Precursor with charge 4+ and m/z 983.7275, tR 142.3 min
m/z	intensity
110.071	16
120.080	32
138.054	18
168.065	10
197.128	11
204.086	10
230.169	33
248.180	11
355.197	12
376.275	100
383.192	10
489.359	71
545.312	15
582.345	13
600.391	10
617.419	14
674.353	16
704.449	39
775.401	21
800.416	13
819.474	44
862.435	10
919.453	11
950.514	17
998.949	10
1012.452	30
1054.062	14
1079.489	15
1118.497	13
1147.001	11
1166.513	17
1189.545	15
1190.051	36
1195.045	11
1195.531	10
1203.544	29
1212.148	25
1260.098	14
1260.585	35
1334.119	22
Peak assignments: immonium H = 110.071 | immonium F = 120.080 | intact tag = 230.169 | y1 = 376.275 | int PDGL = 383.192 | y2 = 489.359 | b3 = 545.312 | y3-NH3 = 600.391 | y3 = 617.419 | b4 = 674.353 | y4 = 704.449 | b5 = 775.401 | y5 = 819.474 | b6 = 862.435 | b7 = 919.453 | y6 = 950.514 | b16^2+ = 1012.452 | b8 = 1079.489 | b18^2+ = 1118.497 | b19^2+ = 1147.001 | b9 = 1166.513 | b20-NH3^2+ = 1195.045 | b20^2+ = 1203.544 | b21^2+ = 1260.098
Candidate peptides: {"[TMT6plex]-VTDETSGC[Carbamidomethyl]SLTC[Carbamidomethyl]AQFHPDGLIFGTGTMDSQIK[TMT6plex]": "99%"}
Mods: a TMT 6/10/11-plex tag on the N-terminus, carbamidomethylation on C8, carbamidomethylation on C12 and a TMT 6/10/11-plex tag on K32; Chemical formula: C162[13C]8H269N41[15N]2O57S3; Calculated monoisotopic mass: 3930.8844 Da; Bond coverage: 18 of 31; Protein: Pre-mRNA-processing factor 19 (PRPF19, A0ABI8AMM7); Order not shown by the fragments: V1-D3, L10-H16, P17-D18, F22-T26

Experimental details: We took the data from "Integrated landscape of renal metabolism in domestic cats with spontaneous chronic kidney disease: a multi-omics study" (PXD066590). Species of origin: Felis catus. Sample conditions: material: kidney cortex. Proteolytic enzyme: trypsin. Instrument = Orbitrap Fusion Lumos.